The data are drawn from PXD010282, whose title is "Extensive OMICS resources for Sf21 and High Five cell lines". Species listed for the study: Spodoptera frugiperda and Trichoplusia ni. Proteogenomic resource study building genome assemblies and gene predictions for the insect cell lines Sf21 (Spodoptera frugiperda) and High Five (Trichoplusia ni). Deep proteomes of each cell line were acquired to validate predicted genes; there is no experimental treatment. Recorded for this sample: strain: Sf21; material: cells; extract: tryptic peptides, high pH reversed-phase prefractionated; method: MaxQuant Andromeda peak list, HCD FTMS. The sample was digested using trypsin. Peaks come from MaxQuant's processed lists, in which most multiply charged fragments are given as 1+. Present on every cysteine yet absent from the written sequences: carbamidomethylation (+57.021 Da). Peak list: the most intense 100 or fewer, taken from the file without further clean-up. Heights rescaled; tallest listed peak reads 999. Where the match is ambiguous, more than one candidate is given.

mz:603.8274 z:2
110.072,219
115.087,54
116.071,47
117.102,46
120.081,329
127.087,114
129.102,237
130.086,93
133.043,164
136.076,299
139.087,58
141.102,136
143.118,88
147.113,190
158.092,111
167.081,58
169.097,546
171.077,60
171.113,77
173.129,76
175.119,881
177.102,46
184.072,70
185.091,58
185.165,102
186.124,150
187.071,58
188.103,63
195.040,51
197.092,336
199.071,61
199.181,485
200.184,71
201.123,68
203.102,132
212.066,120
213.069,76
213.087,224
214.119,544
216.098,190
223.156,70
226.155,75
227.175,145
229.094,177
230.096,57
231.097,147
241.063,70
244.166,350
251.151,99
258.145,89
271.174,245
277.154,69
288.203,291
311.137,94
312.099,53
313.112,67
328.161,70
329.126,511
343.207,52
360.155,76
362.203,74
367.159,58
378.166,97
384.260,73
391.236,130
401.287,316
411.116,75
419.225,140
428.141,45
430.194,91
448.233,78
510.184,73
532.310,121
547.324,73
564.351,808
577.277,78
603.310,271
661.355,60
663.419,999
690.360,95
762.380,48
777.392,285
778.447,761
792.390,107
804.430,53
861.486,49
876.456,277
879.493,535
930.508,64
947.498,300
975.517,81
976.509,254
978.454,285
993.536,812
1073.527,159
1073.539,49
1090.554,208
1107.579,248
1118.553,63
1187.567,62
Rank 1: VNNTDVYLLR (99%)
Mods: none | Elemental formula: C53H87N15O17 | Monoisotopic mass: 1205.6404 Da | Precursor mass error: -0.2 ppm | Explained intensity: 54% | Bonds covered: 9 of 9 | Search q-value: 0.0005
Peak identities: 175.119 (y(1)+); 288.203 (y(2)+); 401.287 (y(3)+); 564.351 (y(4)+); 663.419 (y(5)+); 778.447 (y(6)+); 879.493 (y(7)+); 993.536 (y(8)+); 1107.579 (y(9)+); 214.119 (b(2)+); 328.161 (b(3)+); 158.092 (y(1)-NH3+); 271.174 (y(2)-NH3+); 384.260 (y(3)-NH3+); 547.324 (y(4)-NH3+); 861.486 (y(7)-H2O+); 975.517 (y(8)-H2O+); 976.509 (y(8)-NH3+); 1090.554 (y(9)-NH3+); 197.092 (b(2)-NH3+); 311.137 (b(3)-NH3+); 186.124 (a(2)+); 188.103 (int(NT-CO)); 199.181 (int(LL-CO)); 216.098 (int(NT)); 227.175 (int(LL)); 229.094 (int(NN)); 277.154 (int(YL)); 378.166 (int(DVY)); 430.194 (int(NTDV)); 136.076 (Imm-Y); 200.184 (int(LL-CO) 13C); 230.096 (int(NN) 13C)